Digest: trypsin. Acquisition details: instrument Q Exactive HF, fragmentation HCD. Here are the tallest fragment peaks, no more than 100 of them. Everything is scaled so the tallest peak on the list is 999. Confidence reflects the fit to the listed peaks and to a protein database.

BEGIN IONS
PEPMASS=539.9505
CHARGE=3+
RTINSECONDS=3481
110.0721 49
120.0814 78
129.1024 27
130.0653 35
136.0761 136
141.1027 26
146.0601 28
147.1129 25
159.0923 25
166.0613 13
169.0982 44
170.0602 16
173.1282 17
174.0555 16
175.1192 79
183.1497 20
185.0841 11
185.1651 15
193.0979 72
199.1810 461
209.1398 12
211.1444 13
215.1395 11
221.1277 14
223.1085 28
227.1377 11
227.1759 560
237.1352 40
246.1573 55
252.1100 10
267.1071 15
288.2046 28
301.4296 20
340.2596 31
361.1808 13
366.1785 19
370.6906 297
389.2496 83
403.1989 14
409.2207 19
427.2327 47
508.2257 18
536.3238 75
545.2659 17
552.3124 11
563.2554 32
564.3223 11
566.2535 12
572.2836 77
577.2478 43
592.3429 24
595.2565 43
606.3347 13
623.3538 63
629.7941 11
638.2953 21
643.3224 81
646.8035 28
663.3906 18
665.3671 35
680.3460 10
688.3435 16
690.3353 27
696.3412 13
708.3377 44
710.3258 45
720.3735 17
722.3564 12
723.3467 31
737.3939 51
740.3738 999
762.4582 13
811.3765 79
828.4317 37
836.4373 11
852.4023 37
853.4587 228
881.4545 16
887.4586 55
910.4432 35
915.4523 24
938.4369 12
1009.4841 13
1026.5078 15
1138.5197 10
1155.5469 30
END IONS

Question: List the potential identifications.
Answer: IIVHEAW[+31.9898]NSFTIR (90%)

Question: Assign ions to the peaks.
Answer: 227.1759 [b2+], 199.1810 [a2+], 853.4587 [a7+], 389.2496 [y3+], 175.1192 [y1+], 120.0814 [immonium F], 536.3238 [y4+], 623.3538 [y5+], 737.3939 [y6+], 110.0721 [immonium H], 1155.5469 [y9+], 646.8035 [y10++], 288.2046 [y2+], 159.0923 [immonium W], 592.3429 [b5+], 638.2953 [y10-NH3++], 366.1785 [internal-VHE], 663.3906 [b6+], 720.3735 [y6-NH3+], 881.4545 [b7+], 1026.5078 [y8+], 606.3347 [y5-NH3+], 1009.4841 [y8-NH3+], 696.3412 [y11++], 722.3564 [b12++], 938.4369 [y7-NH3+], 1138.5197 [y9-NH3+]

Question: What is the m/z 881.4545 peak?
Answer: m/z 881.4545 corresponds to b7+, i.e. the first 7 residues (IIVHEAW), charge 1+.

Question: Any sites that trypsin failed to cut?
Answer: It has none.

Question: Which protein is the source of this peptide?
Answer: pancreatic elastase II (ela2l, Q7SZ51), residues 105 to 117.

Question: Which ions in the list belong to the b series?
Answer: b2, b5, b6, b7 and b12.